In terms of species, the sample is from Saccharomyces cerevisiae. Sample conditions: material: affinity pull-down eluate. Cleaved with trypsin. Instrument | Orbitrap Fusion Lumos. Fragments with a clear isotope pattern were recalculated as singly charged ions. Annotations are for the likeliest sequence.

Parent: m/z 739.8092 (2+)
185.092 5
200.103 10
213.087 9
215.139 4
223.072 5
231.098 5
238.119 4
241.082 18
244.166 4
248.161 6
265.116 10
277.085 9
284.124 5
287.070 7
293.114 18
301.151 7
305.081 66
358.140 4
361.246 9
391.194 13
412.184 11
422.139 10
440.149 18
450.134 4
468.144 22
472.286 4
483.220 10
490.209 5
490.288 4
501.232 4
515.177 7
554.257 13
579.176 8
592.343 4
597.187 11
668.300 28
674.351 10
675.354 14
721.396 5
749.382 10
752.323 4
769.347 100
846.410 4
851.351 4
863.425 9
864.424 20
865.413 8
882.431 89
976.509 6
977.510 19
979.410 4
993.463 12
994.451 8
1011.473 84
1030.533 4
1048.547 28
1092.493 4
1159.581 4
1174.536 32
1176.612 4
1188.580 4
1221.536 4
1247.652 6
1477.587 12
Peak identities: 215.139: int IT | 241.082: b2-CH4SO | 277.085: a2 | 287.070: b2-H2O | 293.114: int EY | 305.081: b2 | 391.194: y3 | 440.149: a3 | 450.134: b3-H2O | 468.144: b3 | 554.257: y4 | 579.176: b4-H2O | 597.187: b4 | 668.300: y5 | 752.323: y6-NH3 | 769.347: y6 | 864.424: y7-H2O | 865.413: y7-NH3 | 882.431: y7 | 993.463: y8-H2O | 994.451: y8-NH3 | 1011.473: y8 | 1174.536: y9
Possible sequences:
#1 (+27.99)-M(+15.99)EYEITNYSER | leaning